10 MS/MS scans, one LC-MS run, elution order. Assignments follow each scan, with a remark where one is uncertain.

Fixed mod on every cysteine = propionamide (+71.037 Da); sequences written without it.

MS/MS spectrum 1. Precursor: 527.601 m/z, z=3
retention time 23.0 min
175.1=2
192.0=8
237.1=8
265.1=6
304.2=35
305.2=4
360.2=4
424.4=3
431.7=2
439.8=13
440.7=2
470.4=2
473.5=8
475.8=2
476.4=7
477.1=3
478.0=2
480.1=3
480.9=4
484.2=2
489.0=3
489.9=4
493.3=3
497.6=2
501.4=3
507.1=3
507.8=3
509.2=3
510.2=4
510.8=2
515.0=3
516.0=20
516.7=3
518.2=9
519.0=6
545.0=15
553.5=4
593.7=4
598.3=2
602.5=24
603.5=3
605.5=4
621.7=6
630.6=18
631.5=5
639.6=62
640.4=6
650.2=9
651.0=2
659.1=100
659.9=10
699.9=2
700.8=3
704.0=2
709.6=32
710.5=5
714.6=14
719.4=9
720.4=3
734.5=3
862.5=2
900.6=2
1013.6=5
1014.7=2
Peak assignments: 175.1 = y(1), 304.2 = y(2), 476.4 = y(4), 605.5 = y(5), 719.4 = y(6), 424.4 = y(7)++, 480.9 = y(8)++, 602.5 = y(10)++, 659.1 = y(11)++, 439.8 = y(11)+++, 709.6 = y(12)++, 473.5 = y(12)+++, 265.1 = b(2), 493.3 = b(4), 734.5 = b(6), 862.5 = b(7), 489.0 = b(8)++, 553.5 = b(9)++, 639.6 = b(11)++, 650.2 = y(11)-H2O++, 630.6 = b(11)-H2O++, 720.4 = y(6) M+1
Best hit: YTIDKIKNEGDER
Estimated confidence: 0.99
Not ruled out: -
Chemical formula: C67H109N19O25
Calculated monoisotopic mass: 1579.7842 Da
Observed mass: 1579.781 Da

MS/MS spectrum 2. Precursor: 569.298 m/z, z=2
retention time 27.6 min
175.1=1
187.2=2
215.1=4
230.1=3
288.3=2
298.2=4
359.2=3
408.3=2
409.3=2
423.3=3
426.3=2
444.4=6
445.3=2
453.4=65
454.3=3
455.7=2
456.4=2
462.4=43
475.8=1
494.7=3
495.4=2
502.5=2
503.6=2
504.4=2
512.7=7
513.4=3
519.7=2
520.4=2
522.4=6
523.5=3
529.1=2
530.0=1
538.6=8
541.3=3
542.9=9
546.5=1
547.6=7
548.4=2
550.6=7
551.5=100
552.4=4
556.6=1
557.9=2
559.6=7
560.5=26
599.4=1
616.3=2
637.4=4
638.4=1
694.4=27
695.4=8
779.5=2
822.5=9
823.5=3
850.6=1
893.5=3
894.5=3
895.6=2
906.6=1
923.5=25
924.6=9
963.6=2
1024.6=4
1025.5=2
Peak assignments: 359.2 = y(3), 522.4 = y(4), 637.4 = y(5), 694.4 = y(6), 822.5 = y(7), 923.5 = y(8), 462.4 = y(8)++, 1024.6 = y(9), 215.1 = b(2), 444.4 = b(4), 616.3 = b(6), 963.6 = b(9), 453.4 = y(8)-H2O++, 298.2 = b(3)-H2O, 187.2 = a(2), 560.5 = p-H2O++, 445.3 = b(4) M+1, 638.4 = y(5) M+1, 695.4 = y(6) M+1, 823.5 = y(7) M+1, 924.6 = y(8) M+1, 1025.5 = y(9) M+1
Best hit: ITTQGDYALR
Estimated confidence: 0.99
Not ruled out: -
Chemical formula: C49H80N14O17
Calculated monoisotopic mass: 1136.5826 Da
Observed mass: 1136.581 Da

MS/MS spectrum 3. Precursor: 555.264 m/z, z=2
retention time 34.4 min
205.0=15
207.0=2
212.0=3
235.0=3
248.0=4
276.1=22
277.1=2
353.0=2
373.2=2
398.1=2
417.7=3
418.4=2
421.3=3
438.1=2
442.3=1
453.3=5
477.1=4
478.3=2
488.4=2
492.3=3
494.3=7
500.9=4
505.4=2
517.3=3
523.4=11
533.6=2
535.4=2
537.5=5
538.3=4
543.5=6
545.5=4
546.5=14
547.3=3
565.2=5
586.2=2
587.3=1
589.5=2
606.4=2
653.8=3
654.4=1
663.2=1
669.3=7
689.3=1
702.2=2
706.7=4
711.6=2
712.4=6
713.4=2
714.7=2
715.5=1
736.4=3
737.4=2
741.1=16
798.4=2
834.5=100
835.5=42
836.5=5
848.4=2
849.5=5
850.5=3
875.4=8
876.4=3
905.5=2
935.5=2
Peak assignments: 421.3 = y(3), 492.3 = y(4), 606.4 = y(5), 834.5 = y(7), 453.3 = y(8)++, 205.0 = b(2), 276.1 = b(3), 248.0 = a(3), 546.5 = p-H2O++, 835.5 = y(7) M+1
Best hit: M[+15.9949]GAPMNAFVR
Estimated confidence: 0.99
Not ruled out: -
Chemical formula: C47H76N14O13S2
Calculated monoisotopic mass: 1108.5158 Da
Observed mass: 1108.513 Da

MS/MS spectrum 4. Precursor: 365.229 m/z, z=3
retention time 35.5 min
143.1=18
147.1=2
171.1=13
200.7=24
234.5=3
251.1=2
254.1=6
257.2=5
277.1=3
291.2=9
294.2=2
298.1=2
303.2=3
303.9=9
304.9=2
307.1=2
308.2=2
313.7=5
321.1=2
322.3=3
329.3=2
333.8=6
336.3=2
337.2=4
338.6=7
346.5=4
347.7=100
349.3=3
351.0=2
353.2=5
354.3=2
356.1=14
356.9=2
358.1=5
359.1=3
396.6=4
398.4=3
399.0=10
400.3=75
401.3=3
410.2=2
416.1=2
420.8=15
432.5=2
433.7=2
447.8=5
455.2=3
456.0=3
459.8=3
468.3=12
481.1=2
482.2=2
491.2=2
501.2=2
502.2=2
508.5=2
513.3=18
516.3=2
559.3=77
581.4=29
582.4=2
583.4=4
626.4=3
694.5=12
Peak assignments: 147.1 = y(1), 303.2 = y(3), 400.3 = y(4), 200.7 = y(4)++, 513.3 = y(5), 257.2 = y(5)++, 626.4 = y(6), 313.7 = y(6)++, 420.8 = y(8)++, 254.1 = b(2), 353.2 = b(3), 468.3 = b(4), 581.4 = b(5), 291.2 = b(5)++, 694.5 = b(6), 347.7 = b(6)++, 401.3 = y(4) M+1, 582.4 = b(5) M+1
Best hit: RPVDILPGVK
Estimated confidence: 0.99
Not ruled out: -
Chemical formula: C50H88N14O13
Calculated monoisotopic mass: 1092.6655 Da
Observed mass: 1092.665 Da

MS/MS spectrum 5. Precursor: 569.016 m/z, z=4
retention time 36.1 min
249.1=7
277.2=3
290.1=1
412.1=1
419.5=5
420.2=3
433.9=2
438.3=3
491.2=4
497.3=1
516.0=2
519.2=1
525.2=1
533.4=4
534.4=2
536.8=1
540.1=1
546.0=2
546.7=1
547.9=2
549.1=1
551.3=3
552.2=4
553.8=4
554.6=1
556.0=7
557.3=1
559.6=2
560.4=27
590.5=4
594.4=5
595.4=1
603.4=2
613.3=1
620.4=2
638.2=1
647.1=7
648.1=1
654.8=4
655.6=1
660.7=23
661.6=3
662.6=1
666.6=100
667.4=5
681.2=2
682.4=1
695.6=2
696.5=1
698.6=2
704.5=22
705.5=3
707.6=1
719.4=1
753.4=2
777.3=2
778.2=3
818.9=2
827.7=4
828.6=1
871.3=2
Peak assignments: 533.4 = y(4), 620.4 = y(5), 590.5 = y(11)++, 647.1 = y(12)++, 666.6 = y(18)+++, 277.2 = b(2), 547.9 = b(9)++, 827.7 = b(15)++, 871.3 = b(16)++, 660.7 = y(18)-H2O+++, 249.1 = a(2), 534.4 = y(4) M+1
Best hit: YIGRNDFDLTKGDGTSNEDR
Estimated confidence: 0.99
Not ruled out: -
Chemical formula: C94H145N29O37
Calculated monoisotopic mass: 2272.0356 Da
Observed mass: 2272.035 Da

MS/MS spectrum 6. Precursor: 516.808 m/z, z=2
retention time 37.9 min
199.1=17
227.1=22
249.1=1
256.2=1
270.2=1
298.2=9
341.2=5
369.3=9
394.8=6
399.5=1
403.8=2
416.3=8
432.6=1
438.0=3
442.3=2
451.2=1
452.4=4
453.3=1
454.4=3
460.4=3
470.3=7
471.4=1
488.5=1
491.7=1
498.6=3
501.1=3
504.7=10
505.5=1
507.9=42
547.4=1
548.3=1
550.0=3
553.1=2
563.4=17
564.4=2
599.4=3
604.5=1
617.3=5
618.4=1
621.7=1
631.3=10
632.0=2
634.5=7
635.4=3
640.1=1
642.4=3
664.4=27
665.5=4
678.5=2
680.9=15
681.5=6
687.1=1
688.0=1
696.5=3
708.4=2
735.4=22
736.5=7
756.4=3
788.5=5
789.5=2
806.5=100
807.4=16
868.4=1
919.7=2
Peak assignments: 416.3 = y(4), 563.4 = y(5), 664.4 = y(6), 735.4 = y(7), 806.5 = y(8), 403.8 = y(8)++, 460.4 = y(9)++, 227.1 = b(2), 298.2 = b(3), 369.3 = b(4), 470.3 = b(5), 617.3 = b(6), 788.5 = y(8)-H2O, 452.4 = b(5)-H2O, 599.4 = b(6)-H2O, 696.5 = b(7)-H2O, 199.1 = a(2), 507.9 = p-H2O++, 453.3 = b(5)-H2O M+1, 471.4 = b(5) M+1, 564.4 = y(5) M+1, 618.4 = b(6) M+1, 665.5 = y(6) M+1, 736.5 = y(7) M+1, 807.4 = y(8) M+1
Best hit: LLAATFPATK
Estimated confidence: 0.99
Not ruled out: -
Chemical formula: C49H81N11O13
Calculated monoisotopic mass: 1031.6015 Da
Observed mass: 1031.601 Da

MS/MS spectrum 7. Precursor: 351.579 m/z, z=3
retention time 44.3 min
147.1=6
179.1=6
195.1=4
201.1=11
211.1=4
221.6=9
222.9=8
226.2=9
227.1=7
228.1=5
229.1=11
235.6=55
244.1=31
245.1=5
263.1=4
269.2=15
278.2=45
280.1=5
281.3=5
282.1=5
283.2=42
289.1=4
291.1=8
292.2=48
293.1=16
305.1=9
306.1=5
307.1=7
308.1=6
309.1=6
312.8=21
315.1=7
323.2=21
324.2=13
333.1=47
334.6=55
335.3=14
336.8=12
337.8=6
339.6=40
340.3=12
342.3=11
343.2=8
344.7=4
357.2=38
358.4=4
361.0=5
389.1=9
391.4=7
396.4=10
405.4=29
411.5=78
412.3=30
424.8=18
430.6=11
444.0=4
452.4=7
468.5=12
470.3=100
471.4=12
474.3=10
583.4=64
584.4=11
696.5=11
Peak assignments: 147.1 = y(1), 244.1 = y(2), 357.2 = y(3), 179.1 = y(3)++, 696.5 = b(6), 405.4 = b(7)++, 396.4 = b(7)-H2O++, 235.6 = y(4)++ or b(4)++, 292.2 = y(5)++ or b(5)++, 583.4 = y(5) or b(5), 358.4 = y(3) M+1
Best hit: LRVTLLLPK
Estimated confidence: 0.65
Not ruled out: anything else 0.35
Observed mass: 1051.715 Da

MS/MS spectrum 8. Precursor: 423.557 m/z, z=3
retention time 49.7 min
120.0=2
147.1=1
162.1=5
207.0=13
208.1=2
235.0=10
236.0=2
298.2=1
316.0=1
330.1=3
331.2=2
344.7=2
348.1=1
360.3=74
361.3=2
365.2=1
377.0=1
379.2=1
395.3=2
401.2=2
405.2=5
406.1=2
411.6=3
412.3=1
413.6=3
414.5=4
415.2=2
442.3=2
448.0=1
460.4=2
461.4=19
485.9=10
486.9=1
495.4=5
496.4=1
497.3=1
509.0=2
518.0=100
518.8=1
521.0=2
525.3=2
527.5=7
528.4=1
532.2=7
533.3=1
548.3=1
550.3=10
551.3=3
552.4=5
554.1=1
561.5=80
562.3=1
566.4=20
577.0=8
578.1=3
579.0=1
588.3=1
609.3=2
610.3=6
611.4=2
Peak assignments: 460.4 = y(4), 360.3 = y(6)++, 461.4 = y(8)++, 518.0 = y(9)++, 561.5 = y(10)++, 235.0 = b(2), 550.3 = b(5), 405.2 = b(7)++, 330.1 = b(3)-H2O, 532.2 = b(5)-H2O, 207.0 = a(2), 533.3 = b(5)-H2O M+1, 551.3 = b(5) M+1
Best hit: FSISDMKELAK
Estimated confidence: 0.99
Not ruled out: -
Chemical formula: C56H93N13O18S
Calculated monoisotopic mass: 1267.6482 Da
Observed mass: 1267.649 Da

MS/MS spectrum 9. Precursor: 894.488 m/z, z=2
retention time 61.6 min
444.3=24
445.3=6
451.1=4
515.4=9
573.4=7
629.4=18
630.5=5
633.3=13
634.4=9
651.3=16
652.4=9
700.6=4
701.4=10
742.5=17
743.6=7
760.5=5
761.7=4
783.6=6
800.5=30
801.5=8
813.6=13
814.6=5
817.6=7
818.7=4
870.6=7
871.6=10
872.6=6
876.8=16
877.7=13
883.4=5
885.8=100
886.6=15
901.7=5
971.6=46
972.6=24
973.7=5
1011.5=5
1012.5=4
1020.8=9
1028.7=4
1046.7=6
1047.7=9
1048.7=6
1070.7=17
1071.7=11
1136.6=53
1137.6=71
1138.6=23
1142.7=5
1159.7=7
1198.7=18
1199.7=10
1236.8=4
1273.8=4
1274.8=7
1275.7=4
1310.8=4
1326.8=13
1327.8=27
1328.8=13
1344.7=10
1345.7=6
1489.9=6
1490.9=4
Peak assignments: 444.3 = y(4), 515.4 = y(5), 629.4 = y(6), 742.5 = y(7), 813.6 = y(8), 971.6 = y(10), 1070.7 = y(11), 1198.7 = y(12), 1326.8 = y(13), 1489.9 = y(14), 817.6 = b(7), 1046.7 = b(10), 1159.7 = b(11), 1273.8 = b(12), 1344.7 = b(13), 573.4 = b(5)-NH3, 701.4 = b(6)-NH3, 800.5 = b(7)-NH3, 870.6 = b(8)-H2O, 871.6 = b(8)-NH3, 1028.7 = b(10)-H2O, 1142.7 = b(11)-NH3, 1327.8 = b(13)-NH3, 885.8 = p-H2O++, 630.5 = y(6) M+1, 743.6 = y(7) M+1, 801.5 = b(7)-NH3 M+1, 814.6 = y(8) M+1, 818.7 = b(7) M+1, 872.6 = b(8)-NH3 M+1, 972.6 = y(10) M+1, 1071.7 = y(11) M+1, 1199.7 = y(12) M+1, 1328.8 = b(13)-NH3 M+1, 1345.7 = b(13) M+1, 1490.9 = y(14) M+1
Best hit: QGLYQQVASALNAPISK
Estimated confidence: 0.99
Not ruled out: -
Chemical formula: C79H130N22O25
Calculated monoisotopic mass: 1786.9577 Da
Observed mass: 1786.961 Da

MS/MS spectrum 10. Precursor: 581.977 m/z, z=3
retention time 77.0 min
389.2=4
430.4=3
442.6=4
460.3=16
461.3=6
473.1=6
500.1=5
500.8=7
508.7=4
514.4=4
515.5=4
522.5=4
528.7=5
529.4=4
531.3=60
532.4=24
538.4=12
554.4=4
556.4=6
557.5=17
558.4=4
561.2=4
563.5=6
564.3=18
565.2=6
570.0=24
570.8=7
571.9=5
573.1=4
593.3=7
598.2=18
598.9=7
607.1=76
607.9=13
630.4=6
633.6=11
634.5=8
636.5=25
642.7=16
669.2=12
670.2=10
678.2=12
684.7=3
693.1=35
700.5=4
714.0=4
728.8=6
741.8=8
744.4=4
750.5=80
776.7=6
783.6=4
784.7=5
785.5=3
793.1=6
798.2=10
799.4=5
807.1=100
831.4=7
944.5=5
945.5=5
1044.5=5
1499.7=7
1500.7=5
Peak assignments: 700.5 = y(6), 669.2 = b(7), 798.2 = b(8), 945.5 = b(9), 1044.5 = b(10), 636.5 = b(12)++, 693.1 = b(13)++, 1499.7 = b(14), 750.5 = b(14)++, 807.1 = b(15)++, 1500.7 = b(14) M+1
Best hit: DAALNAIEM[+15.9949]VNLLDII
Estimated confidence: 0.90
Not ruled out: -
Chemical formula: C76H130N18O26S
Calculated monoisotopic mass: 1742.9124 Da
Observed mass: 1742.909 Da

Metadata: The sample: run type: fraction series; organism: Methanosaeta and Candidatus Velamenicoccus archaeovorus (enrichment culture); material: cells; medium: methanogenic medium with limonene as carbon source; fraction: gel slice 10. Protease for the digest: trypsin. The instrument was LTQ Orbitrap Velos, and the fragmentation method was CID. The fragment scans are low resolution (about ±0.5 m/z).